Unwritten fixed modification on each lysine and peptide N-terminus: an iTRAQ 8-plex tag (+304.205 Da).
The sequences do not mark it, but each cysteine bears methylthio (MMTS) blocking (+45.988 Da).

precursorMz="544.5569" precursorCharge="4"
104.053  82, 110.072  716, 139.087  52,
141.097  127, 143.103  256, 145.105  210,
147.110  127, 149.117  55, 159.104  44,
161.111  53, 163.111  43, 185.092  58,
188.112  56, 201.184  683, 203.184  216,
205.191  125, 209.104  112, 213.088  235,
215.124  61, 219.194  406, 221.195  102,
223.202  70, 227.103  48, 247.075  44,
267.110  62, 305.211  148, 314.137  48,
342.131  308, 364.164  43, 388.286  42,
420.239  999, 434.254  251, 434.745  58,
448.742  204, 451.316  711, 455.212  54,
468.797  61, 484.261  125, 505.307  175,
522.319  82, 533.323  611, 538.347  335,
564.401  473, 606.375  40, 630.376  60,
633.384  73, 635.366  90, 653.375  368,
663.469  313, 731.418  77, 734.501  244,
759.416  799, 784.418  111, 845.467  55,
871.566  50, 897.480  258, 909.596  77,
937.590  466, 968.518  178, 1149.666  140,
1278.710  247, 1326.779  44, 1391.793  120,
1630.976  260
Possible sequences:
1) EAKPDELMDSK: 99%
Modified residues: only the fixed ones
Intensity explained: 27%
Cleavages seen: 8 of 10
From protein: Vesicle-associated membrane protein-associated protein A (VAPA, Q9P0L0)
Protein positions: 115-125
Precursor neutral mass: 2174.198 Da
Order not fixed by the main ion series: A2-K3, P4-D5
Fragment annotation: 451.316 y1 | 538.347 y2 | 653.375 y3 | 784.418 y4 | 434.254 b1 | 937.590 b3 | 1149.666 b5 | 1278.710 b6 | 1391.793 b7 | 635.366 y3-H2O | 909.596 a3 | 342.131 int. PDE | 455.212 int. PDEL | 104.053 immonium M | 305.211 intact tag

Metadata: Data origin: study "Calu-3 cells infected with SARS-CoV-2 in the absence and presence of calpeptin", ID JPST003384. Sample: Homo sapiens. Conditions of this sample: strain: Calu-3; material: cells. The protease here was trypsin. Acquisition instrument: TripleTOF 5600.